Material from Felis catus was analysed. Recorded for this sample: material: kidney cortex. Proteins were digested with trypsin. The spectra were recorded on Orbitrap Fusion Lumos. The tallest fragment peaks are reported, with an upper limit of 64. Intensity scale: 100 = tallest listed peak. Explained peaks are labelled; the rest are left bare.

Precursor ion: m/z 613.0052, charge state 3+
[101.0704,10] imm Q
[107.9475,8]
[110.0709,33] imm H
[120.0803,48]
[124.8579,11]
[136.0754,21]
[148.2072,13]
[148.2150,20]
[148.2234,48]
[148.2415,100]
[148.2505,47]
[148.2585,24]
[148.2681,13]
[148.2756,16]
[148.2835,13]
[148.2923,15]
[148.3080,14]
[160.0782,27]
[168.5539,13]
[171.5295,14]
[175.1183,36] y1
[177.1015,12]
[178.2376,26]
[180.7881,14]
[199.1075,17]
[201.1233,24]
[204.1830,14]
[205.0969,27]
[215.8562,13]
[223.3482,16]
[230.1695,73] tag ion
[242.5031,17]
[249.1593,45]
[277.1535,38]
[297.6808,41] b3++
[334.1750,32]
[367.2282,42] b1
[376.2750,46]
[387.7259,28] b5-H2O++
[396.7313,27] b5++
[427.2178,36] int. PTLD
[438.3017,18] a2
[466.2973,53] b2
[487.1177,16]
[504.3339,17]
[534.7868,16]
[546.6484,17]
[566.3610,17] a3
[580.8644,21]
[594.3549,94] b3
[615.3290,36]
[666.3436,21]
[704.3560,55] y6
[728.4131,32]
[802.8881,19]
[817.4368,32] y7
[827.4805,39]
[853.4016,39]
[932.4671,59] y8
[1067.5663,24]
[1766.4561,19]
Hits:
1) (tmt)-HVQPTLDLSEAELR	high, 99%
PTMs: a TMT 6/10/11-plex tag on the N-terminus
Elemental formula: C77[13C]4H134N21[15N]O26
Theoretical neutral mass: 1835.9944 Da
Precursor mass error: -0.4 ppm
Backbone bonds with an ion: 8 of 13
Residues whose order the peaks leave open: P4-T5, S9-L13